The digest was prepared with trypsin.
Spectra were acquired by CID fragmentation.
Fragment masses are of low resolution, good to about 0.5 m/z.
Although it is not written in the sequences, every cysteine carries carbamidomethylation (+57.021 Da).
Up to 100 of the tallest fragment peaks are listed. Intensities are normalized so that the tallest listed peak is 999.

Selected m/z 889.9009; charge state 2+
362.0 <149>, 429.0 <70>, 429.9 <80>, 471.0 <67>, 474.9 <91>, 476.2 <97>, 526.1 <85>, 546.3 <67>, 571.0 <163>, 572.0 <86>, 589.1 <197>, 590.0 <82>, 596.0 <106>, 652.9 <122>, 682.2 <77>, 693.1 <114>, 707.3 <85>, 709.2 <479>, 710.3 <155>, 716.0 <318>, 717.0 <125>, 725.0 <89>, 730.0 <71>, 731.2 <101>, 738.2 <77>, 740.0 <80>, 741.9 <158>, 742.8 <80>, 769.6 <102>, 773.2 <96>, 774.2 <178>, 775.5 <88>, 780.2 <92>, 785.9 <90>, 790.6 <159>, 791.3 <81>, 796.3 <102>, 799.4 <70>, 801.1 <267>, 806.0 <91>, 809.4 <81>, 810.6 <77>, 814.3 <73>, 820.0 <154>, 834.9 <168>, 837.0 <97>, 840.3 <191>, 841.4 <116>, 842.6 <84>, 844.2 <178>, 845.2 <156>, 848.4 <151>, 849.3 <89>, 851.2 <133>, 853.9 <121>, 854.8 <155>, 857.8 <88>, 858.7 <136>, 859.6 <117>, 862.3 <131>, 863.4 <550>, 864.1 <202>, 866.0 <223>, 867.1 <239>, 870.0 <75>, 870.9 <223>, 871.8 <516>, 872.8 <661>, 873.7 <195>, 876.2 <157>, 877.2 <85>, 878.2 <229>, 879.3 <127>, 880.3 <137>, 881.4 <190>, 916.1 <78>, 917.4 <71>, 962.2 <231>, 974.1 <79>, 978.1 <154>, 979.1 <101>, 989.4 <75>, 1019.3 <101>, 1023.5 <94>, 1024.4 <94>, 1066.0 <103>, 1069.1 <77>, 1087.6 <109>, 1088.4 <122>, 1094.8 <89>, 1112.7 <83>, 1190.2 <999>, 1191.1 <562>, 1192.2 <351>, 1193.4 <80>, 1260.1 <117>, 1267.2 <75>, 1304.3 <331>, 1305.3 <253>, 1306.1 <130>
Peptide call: TMEINPDN[Deamidated]GIM[Oxidation]EELR
Assignment confidence: 99%
Monoisotopic mass: 1777.7863 Da
Precursor error: +0.6 ppm
Matched intensity: 29%
Observed mass: 1777.787 Da
Order not shown by the fragments: T1-E3, P6-D7, G9-I10, E12-R15
Interpreted peaks:
b_3 362.0
b_4 474.9
y_4 546.3
b_5-H2O 571.0
b_5 589.1
b_5 13C 590.0
y_11²⁺ 652.9
y_5 693.1
y_12²⁺ 709.2
b_7 801.1
y_7 863.4
b_8 916.1
b_10-NH3 1069.1
y_10 1190.2
y_10 13C 1191.1
y_11 1304.3
y_11 13C 1305.3